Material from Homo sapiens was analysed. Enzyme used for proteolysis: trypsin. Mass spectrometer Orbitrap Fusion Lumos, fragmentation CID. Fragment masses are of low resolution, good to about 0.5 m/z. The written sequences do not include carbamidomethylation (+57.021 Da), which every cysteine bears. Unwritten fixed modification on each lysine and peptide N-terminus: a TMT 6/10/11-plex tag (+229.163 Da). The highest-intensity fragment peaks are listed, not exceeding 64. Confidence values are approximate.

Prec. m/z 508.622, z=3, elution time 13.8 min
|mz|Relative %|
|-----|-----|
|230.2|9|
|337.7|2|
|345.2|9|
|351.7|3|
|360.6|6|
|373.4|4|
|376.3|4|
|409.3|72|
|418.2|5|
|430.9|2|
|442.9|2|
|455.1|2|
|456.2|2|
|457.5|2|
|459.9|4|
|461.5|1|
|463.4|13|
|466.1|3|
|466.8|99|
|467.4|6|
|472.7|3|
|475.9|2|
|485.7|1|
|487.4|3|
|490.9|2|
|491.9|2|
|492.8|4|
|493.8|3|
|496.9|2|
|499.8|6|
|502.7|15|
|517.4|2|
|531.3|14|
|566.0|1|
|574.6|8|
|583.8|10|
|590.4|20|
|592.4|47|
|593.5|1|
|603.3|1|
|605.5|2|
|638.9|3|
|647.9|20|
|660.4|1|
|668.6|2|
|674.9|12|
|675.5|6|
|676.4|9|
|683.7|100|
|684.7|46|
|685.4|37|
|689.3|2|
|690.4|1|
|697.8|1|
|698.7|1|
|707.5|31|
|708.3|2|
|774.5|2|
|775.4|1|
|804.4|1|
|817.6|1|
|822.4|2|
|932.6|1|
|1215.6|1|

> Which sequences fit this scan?
DKDDESK (confidence 0.99)

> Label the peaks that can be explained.
345.2 -> b1, 351.7 -> b2²⁺, 376.3 -> y1, 409.3 -> b3²⁺, 463.4 -> y2, 466.8 -> b4²⁺, 502.7 -> parent-H2O³⁺, 531.3 -> b5²⁺, 574.6 -> b6²⁺, 590.4 -> y6²⁺, 592.4 -> y3, 593.5 -> y3 M+1, 707.5 -> y4, 708.3 -> y4 M+1, 822.4 -> y5, 932.6 -> b4

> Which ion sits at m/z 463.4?
m/z 463.4 is assigned as y2, that is, the last 2 residues (SK), charge 1+.

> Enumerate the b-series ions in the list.
b1, b2, b3, b4, b5 and b6.

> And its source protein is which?
SWI/SNF-related matrix-associated actin-dependent regulator of chromatin subfamily A member 4 (SMARCA4, P51532), residues 1432 to 1438.

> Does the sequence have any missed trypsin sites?
n = 1; after K2.